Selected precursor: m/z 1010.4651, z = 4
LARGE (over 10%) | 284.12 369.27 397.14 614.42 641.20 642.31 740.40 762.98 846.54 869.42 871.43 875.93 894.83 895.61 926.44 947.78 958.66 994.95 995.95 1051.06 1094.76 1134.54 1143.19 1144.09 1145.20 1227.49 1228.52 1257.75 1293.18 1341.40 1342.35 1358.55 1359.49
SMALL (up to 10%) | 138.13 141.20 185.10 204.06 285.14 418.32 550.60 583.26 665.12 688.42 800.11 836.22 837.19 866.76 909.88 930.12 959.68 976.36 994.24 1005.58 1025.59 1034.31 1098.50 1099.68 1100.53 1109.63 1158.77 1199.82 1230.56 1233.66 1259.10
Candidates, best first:
1. SHCIAEVENDEMPADLPSLAADFVESKDVCKNYAEAK (prob. 90%)
Modifications: none
Chemical formula: C172H268N44O62S3
Calculated monoisotopic mass: 4037.8333 Da
Precursor mass error: -0.5 ppm
Bond coverage: 14 of 36
From protein: Albumin (ALB, P02768)
Protein's organism: Homo sapiens
Order not fixed by the main ion series: S1-E6, N9-D10, P13-D15, A20-D28, C30-Y33, A34-K37
Ion assignments:
418.32 → y4
926.44 → y8
1025.59 → y9 +V
994.95 → y18(2+)
1051.06 → y19(2+) +L
1094.76 → y20(2+) +S
1143.19 → y21(2+) +P
1199.82 → y22(2+) +L
1341.40 → y25(2+) +PAD
894.83 → y25(3+)
641.20 → b6
740.40 → b7 +V
869.42 → b8 +E
1098.50 → b10 +ND
1227.49 → b11 +E
614.42 → b11(2+)
1358.55 → b12 +M
642.31 → b6+i
1099.68 → b10+i
1359.49 → b12+i

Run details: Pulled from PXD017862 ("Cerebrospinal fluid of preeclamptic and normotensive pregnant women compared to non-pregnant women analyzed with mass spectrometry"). Taxonomy: Homo sapiens. Recorded for this sample: material: cerebrospinal fluid. The proteins had been digested by trypsin. The spectra come from Orbitrap Fusion Lumos, and fragmentation was by HCD. The fragment scans are low resolution (about ±0.5 m/z).